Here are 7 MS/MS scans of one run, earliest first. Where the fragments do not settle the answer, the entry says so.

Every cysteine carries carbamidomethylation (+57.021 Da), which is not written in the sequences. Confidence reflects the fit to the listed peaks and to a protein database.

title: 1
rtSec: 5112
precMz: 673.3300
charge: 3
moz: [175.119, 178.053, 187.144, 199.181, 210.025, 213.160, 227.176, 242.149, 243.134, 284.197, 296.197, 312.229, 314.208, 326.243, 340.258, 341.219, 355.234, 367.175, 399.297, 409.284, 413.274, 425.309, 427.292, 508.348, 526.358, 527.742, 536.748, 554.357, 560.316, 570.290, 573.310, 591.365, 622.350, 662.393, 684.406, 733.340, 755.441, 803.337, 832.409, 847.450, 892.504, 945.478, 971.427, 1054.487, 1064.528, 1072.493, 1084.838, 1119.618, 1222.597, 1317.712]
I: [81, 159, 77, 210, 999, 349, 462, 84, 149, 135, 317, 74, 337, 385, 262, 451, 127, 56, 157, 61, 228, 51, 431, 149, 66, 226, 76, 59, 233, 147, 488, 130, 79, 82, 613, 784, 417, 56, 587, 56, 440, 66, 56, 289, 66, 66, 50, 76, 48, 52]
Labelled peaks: {"y(1) +R": 175.119, "y(6)": 573.310, "y(7) +C": 733.340, "y(7)²⁺": 367.175, "y(8) +V": 832.409, "b(9)": 971.427, "b(10) +T": 1072.493, "b(10)²⁺": 536.748, "b(10)-H2O": 1054.487, "b(10)-H2O²⁺": 527.742, "a(2)": 187.144, "TIV-H2O internal": 296.197, "TIV internal": 314.208}
Hits:
* LTFGHCSPATIVCGNGGIR via the M+1 peak	90%
Intensity explained: 31%
Bonds covered: 6 of 18
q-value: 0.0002
Stretches of unproven order: L1-A9, G14-I18

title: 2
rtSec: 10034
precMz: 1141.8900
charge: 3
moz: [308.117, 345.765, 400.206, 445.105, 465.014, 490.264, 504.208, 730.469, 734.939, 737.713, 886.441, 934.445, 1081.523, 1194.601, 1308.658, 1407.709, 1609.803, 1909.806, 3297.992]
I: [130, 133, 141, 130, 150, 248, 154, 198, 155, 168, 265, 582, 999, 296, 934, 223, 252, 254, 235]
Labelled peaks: {"y(5)": 490.264, "y(9)": 934.445, "y(10) +F": 1081.523, "y(11) +L": 1194.601, "y(12) +N": 1308.658, "y(13) +V": 1407.709, "y(15) +TT": 1609.803, "b(8)": 886.441}
Hits:
* MKDGNQIVYDGQSTLYTTVNLFSELDANGTK via the M+1 peak	85%
* something else	15%
Intensity explained: 67%
Bonds covered: 8 of 30
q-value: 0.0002
Stretches of unproven order: M1-V8, Y9-Y16, S23-D26, A27-K31

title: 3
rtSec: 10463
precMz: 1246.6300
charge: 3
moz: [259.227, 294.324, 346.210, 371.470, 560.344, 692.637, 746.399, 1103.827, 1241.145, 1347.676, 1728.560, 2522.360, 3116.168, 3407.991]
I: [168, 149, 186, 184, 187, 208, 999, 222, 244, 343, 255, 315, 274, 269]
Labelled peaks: {"y(3) +AQK": 346.210, "y(5) +TI": 560.344, "y(7) +GE": 746.399, "y(13)": 1347.676}
Hits:
* VTELIYSENVENPTELDASLTACSGALLGETIAQK via the M+1 peak	50%
* VTELIYSENVEN(deam)PTELDASLTACSGALLGETIAQK	5%
* VTELIYSEN(deam)VENPTELDASLTACSGALLGETIAQK	5%
* something else	40%
A deamidated peptide is hard to tell from a heavier isotope of the unmodified one.

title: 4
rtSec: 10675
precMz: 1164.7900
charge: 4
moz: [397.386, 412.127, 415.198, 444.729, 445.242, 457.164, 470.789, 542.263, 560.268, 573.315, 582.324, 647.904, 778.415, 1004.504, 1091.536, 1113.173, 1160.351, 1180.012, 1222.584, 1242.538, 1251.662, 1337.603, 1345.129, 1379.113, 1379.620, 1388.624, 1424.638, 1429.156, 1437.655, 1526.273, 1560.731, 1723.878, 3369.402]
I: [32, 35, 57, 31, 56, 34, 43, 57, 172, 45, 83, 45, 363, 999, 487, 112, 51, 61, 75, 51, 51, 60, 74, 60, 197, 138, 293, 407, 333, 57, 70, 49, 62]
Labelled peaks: {"y(6)": 778.415, "y(8) +PE": 1004.504, "y(9) +S": 1091.536, "y(10) +M": 1222.584, "y(11) +D": 1337.603, "y(12) +S": 1424.638, "b(25)²⁺": 1437.655, "b(24)-H2O²⁺": 1379.113, "PFIS internal": 445.242, "PFISD internal": 560.268, "b(24)-H2O²⁺ isotope": 1379.620}
Hits:
* FLISSCPFFSHVYDYTSHPAPYASVPFISDMSPEPTYLER via the M+1 peak	60%
* something else	40%

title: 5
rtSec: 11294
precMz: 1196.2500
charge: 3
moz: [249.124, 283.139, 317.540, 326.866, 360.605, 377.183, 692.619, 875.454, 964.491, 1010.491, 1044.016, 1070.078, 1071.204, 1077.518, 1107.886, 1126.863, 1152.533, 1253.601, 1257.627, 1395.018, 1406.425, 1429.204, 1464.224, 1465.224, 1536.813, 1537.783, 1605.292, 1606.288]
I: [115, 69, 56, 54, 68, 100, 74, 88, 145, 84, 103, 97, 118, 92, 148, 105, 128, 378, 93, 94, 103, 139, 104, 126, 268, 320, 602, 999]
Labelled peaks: {"y(9)": 964.491, "y(11) +GM": 1152.533, "y(12) +T": 1253.601, "y(19)²⁺": 1044.016, "y(27)²⁺": 1464.224, "y(30)²⁺ +PNA": 1605.292, "b(2) +TF": 249.124, "b(3) +Q": 377.183, "y(10)-H2O": 1077.518, "PNA internal": 283.139}
Hits:
* TFQPNAADDLAELLDVKNTYITGMFQVEGGTAR via the M+1 peak	50%
* TFQPNAADDLAELLDVKN(deam)TYITGMFQVEGGTAR	5%
* something else	45%
A deamidated peptide is hard to tell from a heavier isotope of the unmodified one.

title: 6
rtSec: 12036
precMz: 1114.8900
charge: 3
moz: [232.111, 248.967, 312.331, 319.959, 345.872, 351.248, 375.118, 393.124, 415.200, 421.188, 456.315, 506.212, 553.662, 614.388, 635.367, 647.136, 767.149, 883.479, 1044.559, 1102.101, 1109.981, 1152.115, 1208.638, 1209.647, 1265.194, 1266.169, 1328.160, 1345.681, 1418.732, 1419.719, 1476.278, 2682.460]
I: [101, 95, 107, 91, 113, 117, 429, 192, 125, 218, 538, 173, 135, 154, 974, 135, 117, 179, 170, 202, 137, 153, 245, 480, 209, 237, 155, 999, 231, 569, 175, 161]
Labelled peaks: {"y(4)": 456.315, "y(18)²⁺": 1044.559, "y(21)²⁺ +NTL": 1208.638, "y(22)²⁺ +L": 1265.194, "y(24)²⁺ +FC": 1418.732, "b(3) +MTC": 393.124, "b(4) +L": 506.212, "b(3)-H2O": 375.118, "CLF internal": 421.188}
Hits:
* MTCLFCLNTLSEAMTQEQILKEIMPIVK via the M+1 peak	60%
* something else	40%

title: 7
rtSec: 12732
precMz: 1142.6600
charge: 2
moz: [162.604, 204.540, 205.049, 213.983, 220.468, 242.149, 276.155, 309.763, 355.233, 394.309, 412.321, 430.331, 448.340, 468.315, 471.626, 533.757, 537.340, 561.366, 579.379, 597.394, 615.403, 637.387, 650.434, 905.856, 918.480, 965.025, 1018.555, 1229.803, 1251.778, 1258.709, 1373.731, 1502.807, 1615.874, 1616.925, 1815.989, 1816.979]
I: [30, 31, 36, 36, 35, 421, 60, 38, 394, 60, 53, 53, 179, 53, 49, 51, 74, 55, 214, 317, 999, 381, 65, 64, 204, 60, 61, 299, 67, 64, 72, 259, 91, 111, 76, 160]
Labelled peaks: {"y(2) +EK": 276.155, "y(8)": 918.480, "y(11) +LKV": 1258.709, "y(12) +D": 1373.731, "y(13) +E": 1502.807, "y(14) +I": 1615.874, "y(16) +TV": 1815.989, "b(2) +LQ": 242.149, "b(3) +I": 355.233, "b(4) +I": 468.315, "y(16) isotope": 1816.979}
Hits:
* LQIITVIEDLKVSVDDLIEK via the M+1 peak	90%
Intensity explained: 35%
Bonds covered: 9 of 19
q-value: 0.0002
Stretches of unproven order: L1-Q2, T5-V6, L10-V12, S13-I18, E19-K20

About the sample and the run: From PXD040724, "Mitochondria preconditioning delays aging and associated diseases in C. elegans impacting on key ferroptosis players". The sample is from Caenorhabditis elegans. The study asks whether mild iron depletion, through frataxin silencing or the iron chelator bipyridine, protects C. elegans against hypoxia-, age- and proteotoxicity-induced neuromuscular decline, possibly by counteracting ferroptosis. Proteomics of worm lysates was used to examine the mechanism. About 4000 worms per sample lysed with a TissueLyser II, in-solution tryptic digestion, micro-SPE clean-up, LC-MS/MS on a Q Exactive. The sample: material: whole worms; extract: tryptic digest of worm lysate. Digestion protease: trypsin. Instrument for these spectra: Q Exactive.